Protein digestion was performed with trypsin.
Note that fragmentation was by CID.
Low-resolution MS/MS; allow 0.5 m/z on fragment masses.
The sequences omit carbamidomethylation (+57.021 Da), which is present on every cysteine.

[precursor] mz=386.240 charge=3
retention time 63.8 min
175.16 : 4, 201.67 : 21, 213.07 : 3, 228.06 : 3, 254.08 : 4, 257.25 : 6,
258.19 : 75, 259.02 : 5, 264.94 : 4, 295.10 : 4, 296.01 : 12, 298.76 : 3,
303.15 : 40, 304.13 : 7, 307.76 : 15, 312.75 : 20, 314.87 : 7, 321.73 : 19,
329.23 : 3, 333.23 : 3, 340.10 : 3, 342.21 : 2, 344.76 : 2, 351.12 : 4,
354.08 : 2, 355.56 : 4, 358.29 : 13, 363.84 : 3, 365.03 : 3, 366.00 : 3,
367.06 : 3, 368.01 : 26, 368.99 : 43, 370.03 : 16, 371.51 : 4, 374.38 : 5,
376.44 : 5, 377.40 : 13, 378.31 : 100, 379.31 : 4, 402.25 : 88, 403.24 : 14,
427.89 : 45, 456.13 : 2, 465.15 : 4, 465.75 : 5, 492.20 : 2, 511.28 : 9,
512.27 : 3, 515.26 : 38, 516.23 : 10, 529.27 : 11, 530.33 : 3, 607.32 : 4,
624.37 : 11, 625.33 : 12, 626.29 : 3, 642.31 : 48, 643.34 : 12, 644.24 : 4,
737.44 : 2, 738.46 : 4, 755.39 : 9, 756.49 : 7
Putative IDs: {"LNLTSILVQR": 0.99}
Elemental formula: C51H93N15O15 | Calculated monoisotopic mass: 1155.6976 Da | Backbone bonds with an ion: 7 of 9
Identified fragments:
  175.16 y1
  201.67 y3^2+
  228.06 b2
  258.19 y4^2+
  303.15 y2
  312.75 b6-H2O^2+
  321.73 b6^2+
  358.29 y6^2+
  378.31 b7^2+
  402.25 y3
  403.24 y3 iso1
  427.89 b8^2+
  511.28 b5-H2O
  515.26 y4
  516.23 y4 iso1
  529.27 b5
  530.33 b5 iso1
  624.37 b6-H2O
  625.33 b6-NH3
  626.29 b6-NH3 iso1
  642.31 b6
  643.34 b6 iso1
  737.44 b7-H2O
  755.39 b7